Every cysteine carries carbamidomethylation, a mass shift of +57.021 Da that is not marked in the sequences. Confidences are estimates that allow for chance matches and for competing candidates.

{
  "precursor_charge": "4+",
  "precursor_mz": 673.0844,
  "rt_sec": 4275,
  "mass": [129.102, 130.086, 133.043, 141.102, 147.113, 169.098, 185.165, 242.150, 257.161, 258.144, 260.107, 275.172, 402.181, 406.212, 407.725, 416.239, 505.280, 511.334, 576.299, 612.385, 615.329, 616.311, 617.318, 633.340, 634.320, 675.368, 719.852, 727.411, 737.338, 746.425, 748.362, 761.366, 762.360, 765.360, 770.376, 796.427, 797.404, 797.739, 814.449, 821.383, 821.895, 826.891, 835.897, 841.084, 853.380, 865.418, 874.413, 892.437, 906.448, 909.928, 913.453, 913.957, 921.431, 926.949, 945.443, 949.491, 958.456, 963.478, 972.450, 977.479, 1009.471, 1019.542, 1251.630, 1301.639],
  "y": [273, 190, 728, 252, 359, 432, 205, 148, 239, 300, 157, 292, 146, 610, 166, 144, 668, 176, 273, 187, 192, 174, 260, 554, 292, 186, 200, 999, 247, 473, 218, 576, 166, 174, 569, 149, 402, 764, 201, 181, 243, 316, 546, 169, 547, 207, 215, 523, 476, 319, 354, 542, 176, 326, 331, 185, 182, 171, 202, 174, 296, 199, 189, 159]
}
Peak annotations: 147.113 = y1, 275.172 = y2, 406.212 = y3, 505.280 = y4, 633.340 = y5, 746.425 = y6, 906.448 = y7, 1019.542 = y8, 1251.630 = y10, 874.413 = y14++, 511.334 = b5, 612.385 = b6, 727.411 = b7, 814.449 = b8, 407.725 = b8++, 1301.639 = b12, 719.852 = b13++, 770.376 = b14++, 835.897 = b15++, 892.437 = b16++, 972.450 = b17++, 129.102 = y1-H2O, 130.086 = y1-NH3, 257.161 = y2-H2O, 258.144 = y2-NH3, 616.311 = y5-NH3, 617.318 = y10-H2O++, 865.418 = y14-H2O++, 796.427 = b8-H2O, 761.366 = b14-H2O++, 826.891 = b15-H2O++, 185.165 = a2, 242.150 = internal LQ, 260.107 = internal MQ, 402.181 = internal CLQ, 133.043 = Imm-C(cam)
Best match: LVRAATDSQETEHTMLCLQVMQK, very high
Mods: only the fixed ones
Precursor error: +1.9 ppm
Share of listed intensity explained: 60%
Taxon: Trichoplusia ni
Observed mass: 2688.308 Da
Residues whose order the peaks leave open: L1-A5, E10-E12

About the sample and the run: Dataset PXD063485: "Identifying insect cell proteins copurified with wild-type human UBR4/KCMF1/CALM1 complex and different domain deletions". The sample comes from Trichoplusia ni. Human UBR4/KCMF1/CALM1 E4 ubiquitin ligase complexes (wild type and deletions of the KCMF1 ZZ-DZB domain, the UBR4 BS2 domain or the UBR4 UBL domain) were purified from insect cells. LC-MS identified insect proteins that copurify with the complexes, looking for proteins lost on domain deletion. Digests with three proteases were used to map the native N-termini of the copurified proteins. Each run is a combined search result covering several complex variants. Sample conditions: strain: High Five cells; material: purified recombinant human UBR4/KCMF1/CALM1 complex with copurified insect proteins; extract: HisTrap affinity and size-exclusion purification. Proteolytic enzyme: trypsin. Spectra were recorded on Orbitrap Exploris 480 using HCD fragmentation.